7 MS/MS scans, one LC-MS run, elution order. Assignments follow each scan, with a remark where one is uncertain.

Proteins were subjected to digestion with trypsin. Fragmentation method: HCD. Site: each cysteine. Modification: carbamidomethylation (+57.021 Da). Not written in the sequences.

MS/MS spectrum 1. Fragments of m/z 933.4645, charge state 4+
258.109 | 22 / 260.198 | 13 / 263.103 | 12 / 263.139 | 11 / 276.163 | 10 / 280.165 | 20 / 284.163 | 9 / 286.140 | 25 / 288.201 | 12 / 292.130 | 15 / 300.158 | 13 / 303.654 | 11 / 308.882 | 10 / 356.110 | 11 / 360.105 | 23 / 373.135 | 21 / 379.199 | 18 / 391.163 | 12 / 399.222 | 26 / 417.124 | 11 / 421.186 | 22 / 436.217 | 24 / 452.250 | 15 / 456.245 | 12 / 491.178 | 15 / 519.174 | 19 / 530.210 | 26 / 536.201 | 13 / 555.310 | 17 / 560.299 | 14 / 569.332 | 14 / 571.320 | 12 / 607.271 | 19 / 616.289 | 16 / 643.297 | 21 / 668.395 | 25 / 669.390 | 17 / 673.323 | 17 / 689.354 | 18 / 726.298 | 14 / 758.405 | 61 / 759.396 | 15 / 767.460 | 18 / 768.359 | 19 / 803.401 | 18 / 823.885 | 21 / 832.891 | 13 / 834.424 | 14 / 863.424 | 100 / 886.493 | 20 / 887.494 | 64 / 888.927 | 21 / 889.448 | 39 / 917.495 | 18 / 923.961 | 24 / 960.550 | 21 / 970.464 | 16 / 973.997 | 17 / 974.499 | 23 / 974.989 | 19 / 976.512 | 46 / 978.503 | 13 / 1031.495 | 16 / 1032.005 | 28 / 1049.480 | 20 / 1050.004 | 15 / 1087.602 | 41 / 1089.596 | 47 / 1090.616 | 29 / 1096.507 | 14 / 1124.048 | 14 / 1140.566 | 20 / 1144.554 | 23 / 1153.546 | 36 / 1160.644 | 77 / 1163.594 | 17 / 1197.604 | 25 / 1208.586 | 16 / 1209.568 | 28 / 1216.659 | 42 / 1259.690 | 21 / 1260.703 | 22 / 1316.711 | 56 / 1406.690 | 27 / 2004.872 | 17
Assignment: VALDLGVVADEDLIDEDGLLQEEDFEKPTGDQLK as its M+2 isotope - 90%
What each peak is:
| m/z | ion |
|---|---|
| 887.494 | y8+i |
| 758.405 | y7 |
| 1153.546 | y20²⁺ |
| 1032.005 | y18²⁺+i |
| 1406.690 | y12 |
| 399.222 | b4 |
| 668.395 | b7 |
| 1197.604 | b12 |
| 286.140 | int DLG |
| 974.499 | y17²⁺+i |
| 360.105 | int DED |
| 1144.554 | y20-H2O²⁺ |
| 888.927 | y15²⁺ |
| 823.885 | y14-NH3²⁺ |
| 886.493 | y8 |
| 768.359 | y13²⁺ |
| 767.460 | b8 |
| 973.997 | y17²⁺ |
| 1031.495 | y18²⁺ |
| 569.332 | b6 |
| 560.299 | y5 |
| 260.198 | y2 |
| 456.245 | int EKPT |
| 417.124 | int DEDG |

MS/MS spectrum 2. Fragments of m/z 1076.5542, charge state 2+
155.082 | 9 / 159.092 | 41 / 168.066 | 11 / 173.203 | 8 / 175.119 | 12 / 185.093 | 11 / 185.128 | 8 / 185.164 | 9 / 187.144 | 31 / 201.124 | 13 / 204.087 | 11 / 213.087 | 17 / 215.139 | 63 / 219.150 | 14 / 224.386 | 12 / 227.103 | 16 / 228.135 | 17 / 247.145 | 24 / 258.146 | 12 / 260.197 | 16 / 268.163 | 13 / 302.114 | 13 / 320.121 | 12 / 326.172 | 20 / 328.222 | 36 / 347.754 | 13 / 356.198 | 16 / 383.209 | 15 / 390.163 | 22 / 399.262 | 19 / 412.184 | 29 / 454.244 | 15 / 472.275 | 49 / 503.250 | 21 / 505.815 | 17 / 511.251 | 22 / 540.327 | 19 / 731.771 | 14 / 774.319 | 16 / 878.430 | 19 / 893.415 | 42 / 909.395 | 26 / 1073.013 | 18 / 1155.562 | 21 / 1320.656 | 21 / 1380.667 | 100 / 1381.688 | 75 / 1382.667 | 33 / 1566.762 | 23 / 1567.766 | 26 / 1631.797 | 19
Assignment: TLIAWWPEYLNEYPDIK as its M+1 isotope - 99%
What each peak is:
| m/z | ion |
|---|---|
| 1380.667 | y11 |
| 215.139 | b2 |
| 472.275 | y4 |
| 159.092 | imm. W |
| 328.222 | b3 |
| 187.144 | a2 |
| 1567.766 | y12+i |
| 1566.762 | y12 |
| 390.163 | int PEY |
| 503.250 | int PEYL |
| 326.172 | int PDI |
| 399.262 | b4 |
| 878.430 | y7 |
| 260.197 | y2 |

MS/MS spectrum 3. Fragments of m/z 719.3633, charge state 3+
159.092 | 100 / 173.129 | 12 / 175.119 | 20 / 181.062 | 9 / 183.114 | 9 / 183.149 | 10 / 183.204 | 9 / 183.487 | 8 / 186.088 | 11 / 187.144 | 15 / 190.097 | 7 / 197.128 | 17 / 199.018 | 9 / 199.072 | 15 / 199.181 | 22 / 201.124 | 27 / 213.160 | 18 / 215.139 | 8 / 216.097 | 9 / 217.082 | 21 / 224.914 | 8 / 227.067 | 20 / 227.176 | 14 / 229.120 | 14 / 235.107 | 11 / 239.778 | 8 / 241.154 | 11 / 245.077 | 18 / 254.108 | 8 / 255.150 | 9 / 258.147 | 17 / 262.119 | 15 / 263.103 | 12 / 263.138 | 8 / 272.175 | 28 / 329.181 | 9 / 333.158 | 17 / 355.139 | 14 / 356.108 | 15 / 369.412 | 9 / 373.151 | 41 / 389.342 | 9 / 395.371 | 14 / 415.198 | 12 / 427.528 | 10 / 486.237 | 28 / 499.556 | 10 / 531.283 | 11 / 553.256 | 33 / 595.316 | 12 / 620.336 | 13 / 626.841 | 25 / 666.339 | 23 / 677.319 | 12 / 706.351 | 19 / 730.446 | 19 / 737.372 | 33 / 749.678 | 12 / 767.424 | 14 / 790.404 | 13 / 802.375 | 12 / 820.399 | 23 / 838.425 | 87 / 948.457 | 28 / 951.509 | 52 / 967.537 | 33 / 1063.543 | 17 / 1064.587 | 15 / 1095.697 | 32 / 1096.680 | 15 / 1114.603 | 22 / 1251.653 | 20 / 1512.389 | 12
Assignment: EDEVFNAVHFSLFQGLFR as its M+1 isotope - 90%
What each peak is:
| m/z | ion |
|---|---|
| 967.537 | y8 |
| 1114.603 | y9 |
| 217.082 | a2 |
| 175.119 | y1 |
| 227.067 | b2-H2O |
| 1251.653 | y10 |
| 245.077 | b2 |
| 356.108 | b3-H2O |
| 767.424 | y6 |

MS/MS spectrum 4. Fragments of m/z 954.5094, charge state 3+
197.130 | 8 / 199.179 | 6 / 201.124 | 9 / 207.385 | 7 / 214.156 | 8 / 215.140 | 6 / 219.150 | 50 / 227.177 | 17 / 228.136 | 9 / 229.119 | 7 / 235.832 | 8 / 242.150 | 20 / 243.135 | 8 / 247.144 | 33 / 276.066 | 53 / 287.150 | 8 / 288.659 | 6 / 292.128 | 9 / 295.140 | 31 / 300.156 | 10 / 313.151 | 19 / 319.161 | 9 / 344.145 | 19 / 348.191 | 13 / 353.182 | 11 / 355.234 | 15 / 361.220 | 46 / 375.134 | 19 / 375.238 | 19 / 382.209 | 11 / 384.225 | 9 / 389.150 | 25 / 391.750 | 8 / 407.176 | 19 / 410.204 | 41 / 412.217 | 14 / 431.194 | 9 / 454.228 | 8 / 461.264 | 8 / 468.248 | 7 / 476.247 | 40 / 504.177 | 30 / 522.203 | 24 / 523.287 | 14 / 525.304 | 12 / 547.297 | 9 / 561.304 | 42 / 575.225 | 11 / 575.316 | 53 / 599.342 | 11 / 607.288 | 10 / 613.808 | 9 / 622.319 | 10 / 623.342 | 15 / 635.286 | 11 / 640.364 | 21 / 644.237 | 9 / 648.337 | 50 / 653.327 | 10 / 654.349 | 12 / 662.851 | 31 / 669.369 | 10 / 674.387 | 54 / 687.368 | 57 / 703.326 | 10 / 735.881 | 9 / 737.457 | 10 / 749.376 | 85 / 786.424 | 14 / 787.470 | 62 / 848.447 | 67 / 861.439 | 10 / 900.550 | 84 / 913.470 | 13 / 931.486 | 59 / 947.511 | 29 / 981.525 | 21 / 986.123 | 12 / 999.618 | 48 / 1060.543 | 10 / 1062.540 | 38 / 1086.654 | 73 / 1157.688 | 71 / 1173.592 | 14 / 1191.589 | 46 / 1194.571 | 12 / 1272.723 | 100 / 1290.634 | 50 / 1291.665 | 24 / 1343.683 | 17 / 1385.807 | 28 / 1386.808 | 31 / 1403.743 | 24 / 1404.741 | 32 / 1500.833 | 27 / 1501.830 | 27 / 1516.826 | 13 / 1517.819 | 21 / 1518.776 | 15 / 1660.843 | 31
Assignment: QLIEGVYQPGGTVLLVEDVVTSGESIR as its M+3 isotope - 80% or QLIEGVYQ(+0.98)PGGTVLLVEDVVTSGESIR as its M+2 isotope - 10%
The 1 Da shift has two readings: isotope or deamidation.
What each peak is (top candidate):
| m/z | ion |
|---|---|
| 749.376 | y7 |
| 848.447 | y8 |
| 931.486 | b8 |
| 1290.634 | y12 |
| 648.337 | y6 |
| 1191.589 | y11 |
| 561.304 | y5 |
| 1062.540 | y10 |
| 1404.741 | y13+i |
| 947.511 | y9 |
| 1403.743 | y13 |
| 640.364 | b6 |
| 1517.819 | y14+i |
| 242.150 | b2 |
| 375.238 | y3 |
| 344.145 | int VED |
| 313.151 | int PGGT |
| 355.234 | b3 |
| 623.342 | b6-NH3 |
| 1173.592 | y11-H2O |
| 412.217 | int PGGTV |
| 523.287 | b5-H2O |
| 913.470 | b8-H2O |
| 1516.826 | y14 |
| 525.304 | int PGGTVL |
| 300.156 | int IEG |
| 214.156 | a2 |

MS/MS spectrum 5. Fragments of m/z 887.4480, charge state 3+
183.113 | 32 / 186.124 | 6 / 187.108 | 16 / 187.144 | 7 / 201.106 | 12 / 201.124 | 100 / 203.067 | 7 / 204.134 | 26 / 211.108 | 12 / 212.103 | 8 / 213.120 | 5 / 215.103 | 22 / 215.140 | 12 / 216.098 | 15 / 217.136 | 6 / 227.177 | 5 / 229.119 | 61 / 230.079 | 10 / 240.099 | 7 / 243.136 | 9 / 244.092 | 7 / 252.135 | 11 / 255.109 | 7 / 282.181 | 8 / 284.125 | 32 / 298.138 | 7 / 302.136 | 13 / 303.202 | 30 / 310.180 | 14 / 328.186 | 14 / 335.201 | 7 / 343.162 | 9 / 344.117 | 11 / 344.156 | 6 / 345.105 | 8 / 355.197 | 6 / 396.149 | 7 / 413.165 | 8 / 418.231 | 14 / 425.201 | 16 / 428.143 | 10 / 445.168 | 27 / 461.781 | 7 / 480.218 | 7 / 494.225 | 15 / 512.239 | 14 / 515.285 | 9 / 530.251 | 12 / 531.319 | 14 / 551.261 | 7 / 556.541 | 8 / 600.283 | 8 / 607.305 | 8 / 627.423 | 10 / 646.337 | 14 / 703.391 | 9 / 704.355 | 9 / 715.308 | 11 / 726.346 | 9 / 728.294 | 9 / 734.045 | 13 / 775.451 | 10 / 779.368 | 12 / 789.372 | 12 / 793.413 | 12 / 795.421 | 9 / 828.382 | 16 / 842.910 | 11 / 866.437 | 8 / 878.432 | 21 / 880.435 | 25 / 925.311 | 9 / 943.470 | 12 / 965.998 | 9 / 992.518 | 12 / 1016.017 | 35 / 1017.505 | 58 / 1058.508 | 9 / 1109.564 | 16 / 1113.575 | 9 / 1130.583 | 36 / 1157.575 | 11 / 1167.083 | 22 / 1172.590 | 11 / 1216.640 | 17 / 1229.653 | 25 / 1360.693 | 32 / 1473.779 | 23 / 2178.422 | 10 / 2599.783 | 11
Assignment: EVVDSVTNN(+0.98)DIIMVLHSFDLDVGK - 45% or EVVDSVTN(+0.98)NDIIMVLHSFDLDVGK - 35% or EVVDSVTNNDIIMVLHSFDLDVGK as its M+1 isotope - 10%
What each peak is (top candidate):
| m/z | ion |
|---|---|
| 201.124 | a2 |
| 229.119 | b2 |
| 1017.505 | y9 |
| 1130.583 | y10 |
| 1360.693 | y12 |
| 284.125 | int VDS-H2O |
| 303.202 | y3 |
| 204.134 | y2 |
| 1229.653 | y11 |
| 880.435 | y8 |
| 1473.779 | y13 |
| 1167.083 | y21²⁺ |
| 215.103 | int VD |
| 187.108 | y2-NH3 |
| 1109.564 | y20²⁺ |
| 425.201 | b4-H2O |
| 216.098 | int TN |
| 418.231 | y4 |
| 531.319 | y5 |
| 646.337 | y6 |
| 512.239 | b5-H2O |
| 310.180 | b3-H2O |
| 328.186 | b3 |
| 302.136 | int VDS |
| 201.106 | y4-NH3²⁺ |
| 793.413 | y7 |
| 211.108 | b2-H2O |
| 530.251 | b5 |
| 230.079 | int NN(+0.98) |
| 1113.575 | y10-NH3 |
| 965.998 | y17²⁺ |
| 345.105 | int NN(+0.98)D |
| 203.067 | int DS |
| 186.124 | y2-H2O |
| 227.177 | int II |

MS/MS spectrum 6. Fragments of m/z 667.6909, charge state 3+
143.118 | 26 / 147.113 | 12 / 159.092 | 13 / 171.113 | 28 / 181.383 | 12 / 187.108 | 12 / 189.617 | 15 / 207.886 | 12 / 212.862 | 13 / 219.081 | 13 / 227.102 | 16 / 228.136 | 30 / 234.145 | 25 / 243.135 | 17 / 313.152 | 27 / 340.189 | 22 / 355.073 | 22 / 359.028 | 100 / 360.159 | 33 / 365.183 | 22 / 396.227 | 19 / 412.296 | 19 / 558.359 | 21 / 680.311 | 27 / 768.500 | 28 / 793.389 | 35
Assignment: GLGLVPNTVQEVLEWMSK as its M+1 isotope - 90%
What each peak is:
| m/z | ion |
|---|---|
| 793.389 | y6 |
| 228.136 | b3 |
| 171.113 | b2 |
| 680.311 | y5 |
| 313.152 | int PNT |
| 143.118 | a2 |
| 234.145 | y2 |
| 365.183 | y3 |
| 159.092 | imm. W |
| 147.113 | y1 |

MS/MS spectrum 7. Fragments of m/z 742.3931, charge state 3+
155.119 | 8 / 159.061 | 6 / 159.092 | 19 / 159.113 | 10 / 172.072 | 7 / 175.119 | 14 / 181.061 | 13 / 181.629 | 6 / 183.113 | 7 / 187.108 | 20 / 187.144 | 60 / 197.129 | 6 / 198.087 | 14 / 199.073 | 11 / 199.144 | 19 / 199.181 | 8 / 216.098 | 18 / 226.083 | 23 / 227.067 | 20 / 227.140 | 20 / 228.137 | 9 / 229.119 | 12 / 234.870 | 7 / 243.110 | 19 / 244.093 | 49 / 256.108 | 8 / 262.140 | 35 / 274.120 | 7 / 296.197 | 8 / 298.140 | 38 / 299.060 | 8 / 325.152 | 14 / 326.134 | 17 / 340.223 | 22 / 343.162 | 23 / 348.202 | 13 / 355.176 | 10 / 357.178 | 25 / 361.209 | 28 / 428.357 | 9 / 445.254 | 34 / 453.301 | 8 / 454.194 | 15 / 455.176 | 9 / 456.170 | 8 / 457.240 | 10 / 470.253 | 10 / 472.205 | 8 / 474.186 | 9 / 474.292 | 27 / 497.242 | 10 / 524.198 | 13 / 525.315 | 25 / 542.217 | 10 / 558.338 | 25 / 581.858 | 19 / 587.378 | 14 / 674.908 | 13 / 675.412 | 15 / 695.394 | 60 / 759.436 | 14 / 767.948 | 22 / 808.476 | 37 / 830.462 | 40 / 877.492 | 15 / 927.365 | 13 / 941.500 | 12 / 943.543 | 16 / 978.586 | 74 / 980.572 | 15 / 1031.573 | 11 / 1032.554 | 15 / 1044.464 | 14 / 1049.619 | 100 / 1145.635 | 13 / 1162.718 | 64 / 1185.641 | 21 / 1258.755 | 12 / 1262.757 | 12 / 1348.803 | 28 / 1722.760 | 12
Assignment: QDVESMWSVIAGLIHLGNVR as its M+1 isotope - 99%
What each peak is:
| m/z | ion |
|---|---|
| 1049.619 | y10 |
| 978.586 | y9 |
| 1162.718 | y11 |
| 695.394 | y6 |
| 244.093 | b2 |
| 808.476 | y7 |
| 445.254 | y4 |
| 1348.803 | y13 |
| 525.315 | y10²⁺ |
| 558.338 | y5 |
| 343.162 | b3 |
| 226.083 | b2-H2O |
| 767.948 | y14²⁺ |
| 227.067 | b2-NH3 |
| 187.108 | int SV |
| 159.092 | imm. W |
| 581.858 | y11²⁺ |
| 216.098 | a2 |
| 326.134 | b3-NH3 |
| 454.194 | b4-H2O |
| 675.412 | y13²⁺+i |
| 175.119 | y1 |
| 325.152 | b3-H2O |
| 759.436 | y14-NH3²⁺ |
| 348.202 | y6²⁺ |
| 674.908 | y13²⁺ |
| 229.119 | int VE |
| 941.500 | y17²⁺ |
| 542.217 | b5-NH3 |
| 159.113 | int SV-CO |
| 455.176 | b4-NH3 |
| 256.108 | int WS-H2O |
| 472.205 | b4 |
| 172.072 | int GN |
| 274.120 | int WS |